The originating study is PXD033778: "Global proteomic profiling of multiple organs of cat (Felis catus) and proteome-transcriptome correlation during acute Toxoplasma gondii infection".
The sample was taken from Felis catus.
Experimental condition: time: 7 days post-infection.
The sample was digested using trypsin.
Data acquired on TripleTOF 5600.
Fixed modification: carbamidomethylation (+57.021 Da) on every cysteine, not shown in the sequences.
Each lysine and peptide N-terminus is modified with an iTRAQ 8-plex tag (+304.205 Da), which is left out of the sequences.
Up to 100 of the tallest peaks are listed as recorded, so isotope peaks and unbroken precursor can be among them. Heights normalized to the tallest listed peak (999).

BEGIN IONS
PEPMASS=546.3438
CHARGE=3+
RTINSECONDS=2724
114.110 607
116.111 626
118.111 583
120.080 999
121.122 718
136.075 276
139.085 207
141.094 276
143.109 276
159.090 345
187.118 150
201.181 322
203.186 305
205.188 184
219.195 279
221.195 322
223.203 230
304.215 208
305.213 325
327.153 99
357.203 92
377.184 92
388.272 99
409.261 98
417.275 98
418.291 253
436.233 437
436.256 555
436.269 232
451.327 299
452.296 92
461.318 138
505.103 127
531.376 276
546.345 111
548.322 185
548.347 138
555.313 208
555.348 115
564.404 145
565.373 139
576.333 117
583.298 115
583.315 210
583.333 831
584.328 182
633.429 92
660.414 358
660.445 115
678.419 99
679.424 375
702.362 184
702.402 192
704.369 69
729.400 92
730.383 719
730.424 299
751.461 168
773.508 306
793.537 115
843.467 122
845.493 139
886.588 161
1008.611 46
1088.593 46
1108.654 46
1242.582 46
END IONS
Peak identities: 451.327 is y(1); 418.291 is b(1); 531.376 is b(2); 660.414 is b(3); 773.508 is b(4); 886.588 is b(5); 548.322 is y(2)-17; 546.345 is parent^3; 159.090 is immonium W; 305.213 is whole tag; 114.110 is reporter; 116.111 is reporter; 118.111 is reporter; 121.122 is reporter
Leading candidate: LLELLWNK [95%]
Chemical formula: C64[13C]14H129N17[15N]2O18
Mass error: -4.7 ppm
Protein: MPN domain-containing protein (COPS5, A0ABI7WDK5)
Protein positions: 237-244
Organism: Felis catus